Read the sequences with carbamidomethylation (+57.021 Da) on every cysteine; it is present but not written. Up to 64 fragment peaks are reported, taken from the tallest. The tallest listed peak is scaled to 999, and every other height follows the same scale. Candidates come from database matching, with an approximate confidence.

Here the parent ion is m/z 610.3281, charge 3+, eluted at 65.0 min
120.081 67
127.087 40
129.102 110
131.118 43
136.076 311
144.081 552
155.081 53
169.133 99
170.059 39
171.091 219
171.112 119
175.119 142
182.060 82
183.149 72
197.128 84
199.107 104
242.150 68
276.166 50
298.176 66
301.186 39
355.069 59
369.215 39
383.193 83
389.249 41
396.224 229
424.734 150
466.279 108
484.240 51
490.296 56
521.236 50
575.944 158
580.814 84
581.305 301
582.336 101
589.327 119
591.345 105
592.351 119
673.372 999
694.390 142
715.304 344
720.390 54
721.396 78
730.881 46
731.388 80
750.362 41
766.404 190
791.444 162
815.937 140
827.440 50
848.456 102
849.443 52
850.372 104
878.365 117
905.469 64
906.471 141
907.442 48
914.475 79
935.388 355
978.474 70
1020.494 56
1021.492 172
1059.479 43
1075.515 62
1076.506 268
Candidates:
- TPVADPAPPRPPPYTPR - confident
Mods: none
Chemical formula: C84H129N23O23
Theoretical neutral mass: 1827.9632 Da
Explained intensity: 32%
Bonds covered: 7 of 16
Protein: DnaJ homolog subfamily C member 30, mitochondrial (Dnajc30, P59041)
Precursor neutral mass: 1827.962 Da
Peaks accounted for: Y immonium 136.076, a2+ 171.112, y1+ 175.119, b2+ 199.107, b3+ 298.176, b4+ 369.215, int(PVAD) 383.193, b5+ 484.240, y10-NH3++ 580.814, y10++ 589.327, y12++ 673.372, y13++ 730.881, y13++ M+1 731.388, y14++ 766.404, y15++ 815.937, y7+ 827.440

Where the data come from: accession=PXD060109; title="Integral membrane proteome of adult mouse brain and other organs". The specimen is from Mus musculus. Recorded for this sample: genotype: wild type; material: heart; extract: integral membrane fraction (carbonate-extracted); time: adult. Proteins were digested with trypsin.